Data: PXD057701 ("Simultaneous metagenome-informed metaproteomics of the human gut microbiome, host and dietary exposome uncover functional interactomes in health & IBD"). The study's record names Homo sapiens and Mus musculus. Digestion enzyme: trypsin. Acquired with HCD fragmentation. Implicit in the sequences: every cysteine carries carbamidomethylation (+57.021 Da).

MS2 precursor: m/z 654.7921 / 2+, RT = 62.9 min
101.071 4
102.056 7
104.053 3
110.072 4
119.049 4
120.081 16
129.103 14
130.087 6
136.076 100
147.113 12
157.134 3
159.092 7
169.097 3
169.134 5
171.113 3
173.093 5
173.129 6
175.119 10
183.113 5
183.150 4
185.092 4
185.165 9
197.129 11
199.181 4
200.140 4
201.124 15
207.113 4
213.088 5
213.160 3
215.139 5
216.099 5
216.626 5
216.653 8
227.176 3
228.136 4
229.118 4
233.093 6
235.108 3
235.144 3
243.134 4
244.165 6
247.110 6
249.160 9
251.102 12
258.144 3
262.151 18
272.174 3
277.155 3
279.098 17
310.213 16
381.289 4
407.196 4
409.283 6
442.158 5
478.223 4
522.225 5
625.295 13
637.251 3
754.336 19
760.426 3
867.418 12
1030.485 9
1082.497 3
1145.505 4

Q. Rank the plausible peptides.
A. YDYLEFTDSR
Probability correct: 99%

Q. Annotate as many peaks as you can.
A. imm E = 102.056, imm F = 120.081, imm Y = 136.076, y1 = 175.119, internal LE-CO = 215.139, internal LE = 243.134, internal YL-CO = 249.160, a2 = 251.102, y2 = 262.151, internal YL = 277.155, b2 = 279.098, b3 = 442.158, y4 = 478.223, y5 = 625.295, y6 = 754.336, y7 = 867.418, y8 = 1030.485, y9 = 1145.505

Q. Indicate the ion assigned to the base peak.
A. The signal at m/z 136.076 is annotated imm Y: the immonium ion of tyrosine.

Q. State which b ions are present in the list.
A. b2 and b3.